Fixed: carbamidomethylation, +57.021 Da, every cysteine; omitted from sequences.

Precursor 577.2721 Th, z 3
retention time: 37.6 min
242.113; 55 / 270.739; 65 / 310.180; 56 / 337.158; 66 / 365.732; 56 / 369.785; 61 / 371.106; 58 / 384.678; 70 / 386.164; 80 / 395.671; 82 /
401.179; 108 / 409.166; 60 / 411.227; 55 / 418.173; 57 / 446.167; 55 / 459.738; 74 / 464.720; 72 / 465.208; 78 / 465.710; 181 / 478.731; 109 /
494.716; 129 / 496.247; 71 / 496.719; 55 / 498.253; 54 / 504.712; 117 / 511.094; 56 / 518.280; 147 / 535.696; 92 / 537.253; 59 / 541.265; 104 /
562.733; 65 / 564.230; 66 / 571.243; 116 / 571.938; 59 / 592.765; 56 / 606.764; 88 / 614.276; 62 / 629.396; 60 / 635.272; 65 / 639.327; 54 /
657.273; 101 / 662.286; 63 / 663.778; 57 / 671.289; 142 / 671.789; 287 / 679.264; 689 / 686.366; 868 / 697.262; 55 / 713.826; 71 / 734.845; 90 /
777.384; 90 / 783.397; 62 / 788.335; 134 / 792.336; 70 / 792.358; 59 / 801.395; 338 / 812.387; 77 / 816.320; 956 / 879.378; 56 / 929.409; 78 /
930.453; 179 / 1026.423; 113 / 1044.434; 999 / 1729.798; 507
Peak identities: 401.179 b3 | 465.208 b7²⁺ | 518.280 y4 | 562.733 b9-NH3²⁺ | 571.243 b9²⁺ | 606.764 b10²⁺ | 662.286 b11-H2O²⁺ | 671.289 b11²⁺ | 679.264 b5 | 686.366 y6 | 734.845 y12-NH3²⁺ | 783.397 y7-H2O | 792.358 b13²⁺ | 801.395 y7 | 816.320 b6 | 929.409 b7 | 1026.423 b8-H2O | 1044.434 b8 | 1729.798 prec
Best match: DERYDHLDPAEIEK
How sure: 99%
Elemental formula: C74H112N20O28
Error: -0.6 ppm
Matched intensity: 60%
Order taken from the database: D1-R3, Y4-D5, I12-E13

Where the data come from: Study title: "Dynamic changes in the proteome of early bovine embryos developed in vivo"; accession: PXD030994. The specimen is from Bos taurus. The sample: strain: Holstein (donor dams); material: pooled embryos; setting: developed in vivo; time: 8-12 cell stage. The peptides result from digestion with trypsin. Instrument for these spectra: timsTOF Pro.